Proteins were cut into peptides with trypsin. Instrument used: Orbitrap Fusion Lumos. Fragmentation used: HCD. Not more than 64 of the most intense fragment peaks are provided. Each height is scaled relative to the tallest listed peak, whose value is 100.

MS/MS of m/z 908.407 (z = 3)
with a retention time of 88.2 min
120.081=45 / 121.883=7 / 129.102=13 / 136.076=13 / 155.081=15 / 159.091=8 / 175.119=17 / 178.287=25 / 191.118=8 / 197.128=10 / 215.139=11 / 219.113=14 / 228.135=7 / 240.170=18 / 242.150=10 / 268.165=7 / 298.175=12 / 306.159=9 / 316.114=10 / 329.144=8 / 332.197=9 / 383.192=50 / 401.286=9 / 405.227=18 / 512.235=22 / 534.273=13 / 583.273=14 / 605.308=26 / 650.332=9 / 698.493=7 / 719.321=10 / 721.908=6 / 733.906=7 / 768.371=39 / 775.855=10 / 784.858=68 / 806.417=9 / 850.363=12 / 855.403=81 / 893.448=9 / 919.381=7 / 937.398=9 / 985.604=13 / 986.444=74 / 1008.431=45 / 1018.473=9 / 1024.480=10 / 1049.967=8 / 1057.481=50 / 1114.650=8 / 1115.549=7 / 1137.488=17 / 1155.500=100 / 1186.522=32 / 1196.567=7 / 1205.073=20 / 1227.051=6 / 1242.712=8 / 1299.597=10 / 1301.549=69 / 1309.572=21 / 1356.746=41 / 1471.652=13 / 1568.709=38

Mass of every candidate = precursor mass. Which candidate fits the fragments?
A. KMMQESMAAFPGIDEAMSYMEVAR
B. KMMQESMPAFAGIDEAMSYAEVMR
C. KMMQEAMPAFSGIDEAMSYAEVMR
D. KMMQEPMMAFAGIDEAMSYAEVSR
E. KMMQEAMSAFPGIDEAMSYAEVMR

Answer E: KMMQEAMSAFPGIDEAMSYAEVMR.

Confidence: 99%
Peak identities: 120.081 is Imm-F; 136.076 is Imm-Y; 155.081 is int(PG); 175.119 is y_1; 191.118 is int(AF-CO); 219.113 is int(AF); 268.165 is int(PGI); 306.159 is y_2; 316.114 is int(DEA); 329.144 is int(QEA); 383.192 is int(PGID); 405.227 is y_3; 512.235 is int(PGIDE); 534.273 is y_4; 583.273 is int(PGIDEA); 605.308 is y_5; 719.321 is b_6; 768.371 is y_6; 775.855 is y_14-H2O 2+; 784.858 is y_14 2+; 850.363 is b_7; 855.403 is y_7; 919.381 is b_8-H2O; 937.398 is b_8; 986.444 is y_8; 1008.431 is b_9; 1057.481 is y_9; 1137.488 is b_10-H2O; 1155.500 is b_10; 1186.522 is y_10; 1301.549 is y_11; 1309.572 is b_12; 1471.652 is y_13; 1568.709 is y_14